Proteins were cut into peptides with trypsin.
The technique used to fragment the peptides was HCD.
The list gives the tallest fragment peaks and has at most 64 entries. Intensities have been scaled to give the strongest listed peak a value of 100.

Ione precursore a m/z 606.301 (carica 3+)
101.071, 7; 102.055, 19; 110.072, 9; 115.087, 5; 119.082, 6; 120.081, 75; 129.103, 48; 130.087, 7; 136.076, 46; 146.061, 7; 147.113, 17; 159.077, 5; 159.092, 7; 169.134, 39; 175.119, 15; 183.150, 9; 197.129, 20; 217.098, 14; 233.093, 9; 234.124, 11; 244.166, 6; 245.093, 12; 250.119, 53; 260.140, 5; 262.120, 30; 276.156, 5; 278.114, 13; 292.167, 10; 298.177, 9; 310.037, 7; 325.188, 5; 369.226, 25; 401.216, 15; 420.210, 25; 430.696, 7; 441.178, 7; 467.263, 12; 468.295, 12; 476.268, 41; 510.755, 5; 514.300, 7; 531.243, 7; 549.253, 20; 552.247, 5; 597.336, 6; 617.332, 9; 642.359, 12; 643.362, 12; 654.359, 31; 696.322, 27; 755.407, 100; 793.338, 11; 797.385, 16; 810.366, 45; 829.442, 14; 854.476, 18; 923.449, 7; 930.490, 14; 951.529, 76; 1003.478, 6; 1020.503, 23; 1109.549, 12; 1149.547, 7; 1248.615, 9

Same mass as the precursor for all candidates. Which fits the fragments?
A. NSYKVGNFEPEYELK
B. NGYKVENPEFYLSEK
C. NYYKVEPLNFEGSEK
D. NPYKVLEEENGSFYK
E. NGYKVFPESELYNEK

Choice C (NYYKVEPLNFEGSEK).

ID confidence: high, 90%
Fragment ions: 147.113 = y1, 276.156 = y2, 420.210 = y4, 549.253 = y5, 696.322 = y6, 810.366 = y7, 923.449 = y8, 1020.503 = y9, 510.755 = y9++, 1149.547 = y10, 1248.615 = y11, 278.114 = b2, 441.178 = b3, 797.385 = b6, 129.103 = y1-H2O, 130.087 = y1-NH3, 531.243 = y5-H2O, 793.338 = y7-NH3, 1003.478 = y9-NH3, 552.247 = b4-NH3, 250.119 = a2, 325.188 = int. PLN, 102.055 = immonium E, 120.081 = immonium F, 136.076 = immonium Y
Likely also present: FNPVTGEVPPR, charge 2, m/z 606.82; its peaks: 175.119 = y1, 262.120 = b2, 369.226 = y3, 468.295 = y4, 597.336 = y5, 654.359 = y6, 755.407 = y7, 854.476 = y8, 951.529 = y9